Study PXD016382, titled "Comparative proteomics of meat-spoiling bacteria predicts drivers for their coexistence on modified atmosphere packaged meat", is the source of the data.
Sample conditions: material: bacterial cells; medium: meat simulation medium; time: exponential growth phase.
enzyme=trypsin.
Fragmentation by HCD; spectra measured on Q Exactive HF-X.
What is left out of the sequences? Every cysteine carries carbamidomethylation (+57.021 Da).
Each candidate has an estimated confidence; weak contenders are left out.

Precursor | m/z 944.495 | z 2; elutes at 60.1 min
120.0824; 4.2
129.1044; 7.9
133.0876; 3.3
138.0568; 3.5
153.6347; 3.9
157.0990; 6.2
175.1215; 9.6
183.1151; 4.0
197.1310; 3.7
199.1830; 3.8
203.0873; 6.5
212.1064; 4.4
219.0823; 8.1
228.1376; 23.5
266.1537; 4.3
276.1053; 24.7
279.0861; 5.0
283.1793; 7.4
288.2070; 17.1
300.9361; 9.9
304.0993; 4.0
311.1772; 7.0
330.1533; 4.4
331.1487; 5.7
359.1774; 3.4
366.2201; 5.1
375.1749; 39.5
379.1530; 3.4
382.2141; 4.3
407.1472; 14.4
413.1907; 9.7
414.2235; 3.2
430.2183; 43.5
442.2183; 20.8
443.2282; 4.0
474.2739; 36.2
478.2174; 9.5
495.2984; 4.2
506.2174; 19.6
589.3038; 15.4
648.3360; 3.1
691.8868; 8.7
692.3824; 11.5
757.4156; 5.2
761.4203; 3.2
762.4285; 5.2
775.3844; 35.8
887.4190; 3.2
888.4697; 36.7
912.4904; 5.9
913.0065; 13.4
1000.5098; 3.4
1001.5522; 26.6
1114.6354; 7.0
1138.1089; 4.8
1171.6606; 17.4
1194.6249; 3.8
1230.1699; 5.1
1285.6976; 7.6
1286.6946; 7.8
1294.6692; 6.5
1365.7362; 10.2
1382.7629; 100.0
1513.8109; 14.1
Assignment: VGAM(+15.99)MPNGLIIWDGELR (0.80); else VGAM(+15.99)MPNGLLIWDGELR (0.05)
Assignments (first sequence): {"a2": 129.1044, "b2": 157.0990, "y1": 175.1215, "internal PN": 212.1064, "internal AM(+15.99)": 219.0823, "b3": 228.1376, "internal GAM(+15.99)": 276.1053, "internal M(+15.99)M": 279.0861, "y2": 288.2070, "b4-CH4SO": 311.1772, "b4": 375.1749, "internal PNGL": 382.2141, "internal GAM(+15.99)M": 407.1472, "b5-CH4SO": 442.2183, "y4": 474.2739, "internal PNGLI": 495.2984, "b5": 506.2174, "y5": 589.3038, "y12^2": 691.8868, "y12^2+i": 692.3824, "y6": 775.3844, "b9": 887.4190, "y7": 888.4697, "precursor-CH4SO^2": 912.4904, "b10": 1000.5098, "y8": 1001.5522, "y9": 1114.6354, "y10": 1171.6606, "y11": 1285.6976, "y11+i": 1286.6946, "y12-NH3": 1365.7362, "y12": 1382.7629, "y13": 1513.8109}